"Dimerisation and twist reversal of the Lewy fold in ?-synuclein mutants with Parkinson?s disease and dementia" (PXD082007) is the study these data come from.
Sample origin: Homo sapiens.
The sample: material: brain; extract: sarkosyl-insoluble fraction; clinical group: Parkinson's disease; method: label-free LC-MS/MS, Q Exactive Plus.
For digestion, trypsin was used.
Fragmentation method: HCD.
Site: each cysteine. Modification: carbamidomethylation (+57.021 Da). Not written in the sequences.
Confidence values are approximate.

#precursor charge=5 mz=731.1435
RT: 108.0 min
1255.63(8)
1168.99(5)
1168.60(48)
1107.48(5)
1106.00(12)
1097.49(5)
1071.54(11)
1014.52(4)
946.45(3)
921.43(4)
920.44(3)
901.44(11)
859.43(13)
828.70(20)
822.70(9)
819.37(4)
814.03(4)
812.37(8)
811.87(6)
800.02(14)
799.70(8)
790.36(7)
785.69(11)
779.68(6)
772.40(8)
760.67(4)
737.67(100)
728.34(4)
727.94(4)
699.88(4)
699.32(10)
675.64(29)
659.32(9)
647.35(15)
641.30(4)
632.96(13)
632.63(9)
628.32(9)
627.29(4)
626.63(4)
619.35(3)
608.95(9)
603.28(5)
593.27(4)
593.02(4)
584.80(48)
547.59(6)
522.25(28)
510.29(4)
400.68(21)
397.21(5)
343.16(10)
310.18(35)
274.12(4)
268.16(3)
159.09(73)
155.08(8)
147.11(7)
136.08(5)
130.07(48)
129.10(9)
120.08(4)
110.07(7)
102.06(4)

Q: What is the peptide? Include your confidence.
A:
1. RPRCDDSPRTPSNTPSAEADWSPGLELHPDYK, 99%

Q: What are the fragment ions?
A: 147.11 (y1), 310.18 (y2), 522.25 (y4), 659.32 (y5), 772.40 (y6), 901.44 (y7), 1014.52 (y8), 1071.54 (y9), 1168.60 (y10), 584.80 (y10^2+), 1255.63 (y11), 628.32 (y11^2+), 343.16 (b5^2+), 400.68 (b6^2+), 547.59 (b14^3+), 608.95 (b16^3+), 632.63 (b17^3+), 675.64 (b18^3+), 699.32 (b19^3+), 1106.00 (b20^2+), 737.67 (b20^3+), 799.70 (b21^3+), 828.70 (b22^3+), 129.10 (y1-H2O), 641.30 (y5-H2O), 811.87 (b14-H2O^2+), 812.37 (b14-NH3^2+), 1097.49 (b20-NH3^2+), 155.08 (internal-PG), 268.16 (internal-PGL), 274.12 (internal-WS), 397.21 (internal-PGLE), 510.29 (internal-PGLEL), 647.35 (internal-PGLELH), 102.06 (E immonium), 110.07 (H immonium), 136.08 (Y immonium), 159.09 (W immonium), 632.96 (b17^3+ 13C)

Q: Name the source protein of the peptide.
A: Deoxynucleoside triphosphate triphosphohydrolase SAMHD1 (SAMHD1, Q9Y3Z3), residues 12 to 43.